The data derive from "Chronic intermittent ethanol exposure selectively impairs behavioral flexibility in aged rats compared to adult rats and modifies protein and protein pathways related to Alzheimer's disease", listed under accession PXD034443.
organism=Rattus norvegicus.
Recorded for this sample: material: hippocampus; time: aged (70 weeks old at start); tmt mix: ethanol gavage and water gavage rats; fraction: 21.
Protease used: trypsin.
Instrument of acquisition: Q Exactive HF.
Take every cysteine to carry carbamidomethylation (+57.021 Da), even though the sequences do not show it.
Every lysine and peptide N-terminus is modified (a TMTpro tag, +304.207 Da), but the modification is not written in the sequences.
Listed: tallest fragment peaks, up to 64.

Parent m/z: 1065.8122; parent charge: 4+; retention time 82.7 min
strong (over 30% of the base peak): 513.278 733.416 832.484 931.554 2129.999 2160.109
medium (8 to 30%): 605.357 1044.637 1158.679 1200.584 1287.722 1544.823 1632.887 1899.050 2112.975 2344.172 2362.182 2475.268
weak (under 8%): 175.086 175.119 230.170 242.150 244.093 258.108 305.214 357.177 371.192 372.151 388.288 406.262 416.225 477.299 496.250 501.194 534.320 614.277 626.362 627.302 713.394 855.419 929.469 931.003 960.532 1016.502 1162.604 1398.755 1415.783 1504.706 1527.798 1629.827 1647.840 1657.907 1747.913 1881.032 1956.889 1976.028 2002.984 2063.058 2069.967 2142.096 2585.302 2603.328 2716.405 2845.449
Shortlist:
#1 TAGAQVVLNEQELQLW[+15.9949]PSDLDKPSSSESLPPGSR - 90%
Mods: oxidation on W16; Calculated monoisotopic mass: 4259.2207 Da; Error: -0.2 ppm; Intensity explained: 79%; Backbone bonds with an ion: 29 of 33; From protein: 2',3'-cyclic-nucleotide 3'-phosphodiesterase (Cnp, P13233); Position in protein: 294-327; Species: Rattus norvegicus
Assignments: 175.12 y1 | 416.23 y4 | 513.28 y5 | 626.36 y6 | 713.39 y7 | 929.47 y9 | 1016.50 y10 | 1200.58 y12 | 1632.89 y13 | 1747.91 y14 | 931.00 y15^2 | 1976.03 y16 | 2063.06 y17 | 2160.11 y18 | 2362.18 y19 | 2475.27 y20 | 2603.33 y21 | 2716.41 y22 | 2845.45 y23 | 406.26 b1 | 477.30 b2 | 534.32 b3 | 605.36 b4 | 733.42 b5 | 832.48 b6 | 931.55 b7 | 1044.64 b8 | 1158.68 b9 | 1287.72 b10 | 1415.78 b11 | 1544.82 b12 | 1657.91 b13 | 1899.05 b15 | 496.25 y5-NH3 | 2142.10 y18-H2O | 2344.17 y19-H2O | 2585.30 y21-H2O | 1398.76 b11-NH3 | 1527.80 b12-NH3 | 1881.03 b15-H2O | 242.15 internal-LQ | 244.09 internal-NE | 258.11 internal-EQ | 357.18 internal-LNE | 371.19 internal-QEL | 372.15 internal-NEQ | 501.19 internal-NEQE | 960.53 internal-PSDLDK | 305.21 whole tag